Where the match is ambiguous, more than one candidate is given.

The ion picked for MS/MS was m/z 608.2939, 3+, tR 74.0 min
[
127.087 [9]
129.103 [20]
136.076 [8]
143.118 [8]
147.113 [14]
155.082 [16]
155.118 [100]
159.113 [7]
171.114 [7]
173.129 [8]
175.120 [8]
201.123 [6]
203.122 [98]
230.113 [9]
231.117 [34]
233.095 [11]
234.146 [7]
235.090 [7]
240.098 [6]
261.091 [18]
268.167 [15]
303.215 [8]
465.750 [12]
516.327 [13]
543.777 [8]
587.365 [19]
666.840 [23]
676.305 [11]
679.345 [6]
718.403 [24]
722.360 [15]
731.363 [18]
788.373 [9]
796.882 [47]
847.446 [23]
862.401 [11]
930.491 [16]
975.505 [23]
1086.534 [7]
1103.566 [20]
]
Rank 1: VMMETQQQEMANVRK
Assignment confidence: 0.99
Modifications: none
Molecular formula: C73H127N23O25S3
Calculated mass: 1821.8536 Da
Precursor error: +3.5 ppm
Bonds covered: 12 of 14
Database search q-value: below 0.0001
Taxon: Mus musculus
Neutral mass: 1821.860 Da
Order taken from the database: T5-Q6, N12-V13
Peak identities:
ion	m/z
y1-H2O	129.10
y1	147.11
a2	203.12
internal TQ	230.11
b2	231.12
internal ME-CO	233.10
internal ME	261.09
y2	303.22
y4	516.33
y9-NH3^2	543.78
y5	587.37
y11^2	666.84
y6	718.40
y12-H2O^2	722.36
y12^2	731.36
y13-NH3^2	788.37
y13^2	796.88
y7	847.45
y14^2	862.40
y8	975.51
y9-NH3	1086.53
y9	1103.57

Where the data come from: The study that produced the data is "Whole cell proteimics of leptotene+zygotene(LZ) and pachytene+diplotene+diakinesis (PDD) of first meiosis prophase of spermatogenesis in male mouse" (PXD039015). Sample origin: Mus musculus. Peptides were generated by digestion with trypsin. Instrument and fragmentation method: Q Exactive Plus, HCD.